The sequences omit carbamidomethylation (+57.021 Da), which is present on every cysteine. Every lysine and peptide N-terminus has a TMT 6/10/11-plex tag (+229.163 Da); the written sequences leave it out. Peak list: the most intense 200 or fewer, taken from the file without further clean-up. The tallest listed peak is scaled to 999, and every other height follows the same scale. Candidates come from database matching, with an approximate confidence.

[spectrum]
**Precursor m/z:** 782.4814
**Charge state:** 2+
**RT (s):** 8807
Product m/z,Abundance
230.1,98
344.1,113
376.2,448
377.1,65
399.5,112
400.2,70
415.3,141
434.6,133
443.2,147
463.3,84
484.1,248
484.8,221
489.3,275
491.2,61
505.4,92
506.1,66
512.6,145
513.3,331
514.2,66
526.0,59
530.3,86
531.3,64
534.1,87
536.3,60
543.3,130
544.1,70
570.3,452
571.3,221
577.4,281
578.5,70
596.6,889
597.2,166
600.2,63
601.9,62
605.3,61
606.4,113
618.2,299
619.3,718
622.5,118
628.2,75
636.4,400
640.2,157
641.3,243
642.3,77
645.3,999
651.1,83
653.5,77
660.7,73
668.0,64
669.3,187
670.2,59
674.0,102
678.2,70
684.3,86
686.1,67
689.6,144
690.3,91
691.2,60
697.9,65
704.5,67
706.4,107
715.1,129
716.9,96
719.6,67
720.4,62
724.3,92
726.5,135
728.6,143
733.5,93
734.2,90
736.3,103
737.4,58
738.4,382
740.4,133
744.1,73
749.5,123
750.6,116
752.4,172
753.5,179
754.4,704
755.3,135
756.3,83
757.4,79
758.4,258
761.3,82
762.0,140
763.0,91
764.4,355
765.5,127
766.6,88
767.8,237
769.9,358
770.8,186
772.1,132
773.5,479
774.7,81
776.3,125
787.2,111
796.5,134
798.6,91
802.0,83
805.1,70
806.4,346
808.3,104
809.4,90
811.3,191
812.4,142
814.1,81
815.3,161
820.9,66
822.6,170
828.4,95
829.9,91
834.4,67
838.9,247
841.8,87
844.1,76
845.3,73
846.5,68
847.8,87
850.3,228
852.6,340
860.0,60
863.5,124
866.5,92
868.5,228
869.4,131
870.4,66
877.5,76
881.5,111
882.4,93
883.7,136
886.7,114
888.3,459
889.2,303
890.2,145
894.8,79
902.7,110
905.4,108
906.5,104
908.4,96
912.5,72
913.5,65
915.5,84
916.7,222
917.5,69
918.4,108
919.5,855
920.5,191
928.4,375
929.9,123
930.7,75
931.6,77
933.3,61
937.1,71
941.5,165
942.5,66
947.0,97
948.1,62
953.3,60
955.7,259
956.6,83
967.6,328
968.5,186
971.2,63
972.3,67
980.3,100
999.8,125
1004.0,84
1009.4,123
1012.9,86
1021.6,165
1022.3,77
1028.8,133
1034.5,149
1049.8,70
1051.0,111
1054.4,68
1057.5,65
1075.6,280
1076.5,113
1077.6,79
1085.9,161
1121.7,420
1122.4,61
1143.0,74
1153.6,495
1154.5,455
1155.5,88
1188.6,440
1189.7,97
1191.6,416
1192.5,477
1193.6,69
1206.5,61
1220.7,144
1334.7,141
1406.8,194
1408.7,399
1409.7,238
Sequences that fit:
#1 NVSDLGLFIK - 0.99
Calculated monoisotopic mass: 1562.9438 Da
Precursor error: +2.9 ppm
Protein match: 1-phosphatidylinositol 4,5-bisphosphate phosphodiesterase epsilon-1 (PLCE1, Q9P212)
Protein positions: 1277-1286
Neutral mass: 1562.948 Da
Order taken from the database: none
Peaks accounted for:
344.1  b1
376.2  y1
377.1  y1 iso1
443.2  b2
489.3  y2
513.3  b3-NH3
514.2  b3-NH3 iso1
530.3  b3
628.2  b4-NH3
636.4  y3
645.3  b4
749.5  y4
758.4  b5
773.5  precursor-H2O(2+)
806.4  y5
815.3  b6
919.5  y6
920.5  y6 iso1
928.4  b7
1057.5  b8-H2O
1075.6  b8
1076.5  b8 iso1
1121.7  y8
1188.6  b9
1189.7  b9 iso1
1220.7  y9

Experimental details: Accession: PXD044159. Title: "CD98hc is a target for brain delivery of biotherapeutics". The sample analysed here came from Homo sapiens. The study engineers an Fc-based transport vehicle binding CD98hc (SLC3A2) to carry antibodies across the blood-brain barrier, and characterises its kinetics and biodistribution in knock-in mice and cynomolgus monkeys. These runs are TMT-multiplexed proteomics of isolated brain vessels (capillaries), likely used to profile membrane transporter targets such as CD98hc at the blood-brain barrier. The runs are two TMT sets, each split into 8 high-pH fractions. Digestion: trypsin. How were the spectra acquired? On Orbitrap Fusion, using CID. Low-resolution MS/MS; allow 0.5 m/z on fragment masses.